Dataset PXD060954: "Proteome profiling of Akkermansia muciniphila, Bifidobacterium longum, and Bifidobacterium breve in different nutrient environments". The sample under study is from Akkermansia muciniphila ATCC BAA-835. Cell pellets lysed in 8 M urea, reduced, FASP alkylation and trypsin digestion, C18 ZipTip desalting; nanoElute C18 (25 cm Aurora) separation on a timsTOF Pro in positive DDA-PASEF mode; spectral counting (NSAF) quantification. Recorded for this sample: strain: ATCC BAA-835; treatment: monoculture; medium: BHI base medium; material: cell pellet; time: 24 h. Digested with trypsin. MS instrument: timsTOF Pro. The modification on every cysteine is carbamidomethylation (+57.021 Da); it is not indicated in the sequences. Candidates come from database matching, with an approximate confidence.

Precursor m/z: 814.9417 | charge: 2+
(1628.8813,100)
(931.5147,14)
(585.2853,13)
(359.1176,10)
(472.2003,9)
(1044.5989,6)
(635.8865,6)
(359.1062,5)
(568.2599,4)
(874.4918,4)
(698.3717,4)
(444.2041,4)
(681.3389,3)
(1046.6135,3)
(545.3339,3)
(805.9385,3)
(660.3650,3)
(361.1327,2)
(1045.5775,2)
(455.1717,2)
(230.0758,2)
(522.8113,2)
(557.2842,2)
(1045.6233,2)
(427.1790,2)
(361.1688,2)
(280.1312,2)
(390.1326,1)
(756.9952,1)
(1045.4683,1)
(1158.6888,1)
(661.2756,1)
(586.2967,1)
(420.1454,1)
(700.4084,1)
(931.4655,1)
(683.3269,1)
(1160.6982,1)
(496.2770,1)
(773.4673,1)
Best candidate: DNELLLGTLDELKR [very strong, 99%]
Precursor mass error: -5.7 ppm
Bond coverage: 8 of 13
Protein's organism: Akkermansia muciniphila
Precursor neutral mass: 1627.869 Da
Order not fixed by the main ion series: D1-N2, T8-L9, E11-R14
Fragment annotation:
(1628.8813,100) = p
(931.5147,14) = y8
(585.2853,13) = b5
(359.1176,10) = b3
(472.2003,9) = b4
(1044.5989,6) = y9
(635.8865,6) = y11 2+
(359.1062,5) = unknown
(568.2599,4) = b5-NH3
(874.4918,4) = y7
(698.3717,4) = b6
(444.2041,4) = a4
(681.3389,3) = b6-NH3
(1046.6135,3) = unknown
(545.3339,3) = y4
(805.9385,3) = p-H2O 2+
(660.3650,3) = y5
(361.1327,2) = unknown
(1045.5775,2) = unknown
(455.1717,2) = b4-NH3
(230.0758,2) = b2
(522.8113,2) = unknown
(557.2842,2) = unknown
(1045.6233,2) = unknown
(427.1790,2) = unknown
(361.1688,2) = unknown
(280.1312,2) = unknown
(390.1326,1) = unknown
(756.9952,1) = unknown
(1045.4683,1) = unknown
(1158.6888,1) = unknown
(661.2756,1) = unknown
(586.2967,1) = unknown
(420.1454,1) = unknown
(700.4084,1) = y12 2+
(931.4655,1) = unknown
(683.3269,1) = unknown
(1160.6982,1) = unknown
(496.2770,1) = unknown
(773.4673,1) = unknown